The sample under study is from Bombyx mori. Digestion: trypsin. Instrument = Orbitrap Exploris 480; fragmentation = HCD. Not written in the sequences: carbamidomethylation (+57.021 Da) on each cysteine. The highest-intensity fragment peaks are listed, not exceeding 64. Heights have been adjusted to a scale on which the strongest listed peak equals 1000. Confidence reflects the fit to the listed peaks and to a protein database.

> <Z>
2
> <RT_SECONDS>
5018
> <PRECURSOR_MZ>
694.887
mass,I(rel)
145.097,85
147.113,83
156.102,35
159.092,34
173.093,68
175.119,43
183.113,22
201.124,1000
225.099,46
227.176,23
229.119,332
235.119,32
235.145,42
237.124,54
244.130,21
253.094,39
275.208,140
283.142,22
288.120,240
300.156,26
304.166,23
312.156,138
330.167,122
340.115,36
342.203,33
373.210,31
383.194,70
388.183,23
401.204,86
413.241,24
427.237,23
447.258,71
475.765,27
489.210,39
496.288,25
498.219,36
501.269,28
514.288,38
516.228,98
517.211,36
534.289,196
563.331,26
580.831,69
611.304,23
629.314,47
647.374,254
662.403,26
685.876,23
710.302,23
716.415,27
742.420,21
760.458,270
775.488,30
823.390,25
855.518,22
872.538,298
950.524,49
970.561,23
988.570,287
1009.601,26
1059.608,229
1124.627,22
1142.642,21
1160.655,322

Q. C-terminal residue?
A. Lysine, K.

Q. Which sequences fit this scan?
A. DITADIILSGDKK
Confidence in the match: confident

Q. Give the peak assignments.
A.
mz,ion
145.10,internal-TA-CO
147.11,y1
173.09,internal-TA
201.12,a2
227.18,internal-II
229.12,b2
244.13,internal-DK
275.21,y2
288.12,internal-TAD
300.16,internal-ADI
312.16,b3-H2O
330.17,b3
342.20,internal-DII
373.21,y3-NH3
383.19,b4-H2O
388.18,internal-SGDK
401.20,b4
413.24,internal-ADII
447.26,y4
498.22,b5-H2O
516.23,b5
534.29,y5
580.83,y11^2+
611.30,b6-H2O
629.31,b6
647.37,y6
685.88,p-H2O^2+
760.46,y7
970.56,y9-H2O
988.57,y9
1059.61,y10
1142.64,y11-H2O
1160.66,y11

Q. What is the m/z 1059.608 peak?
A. m/z 1059.608 represents y10, namely the last 10 residues (ADIILSGDKK), charge 1+.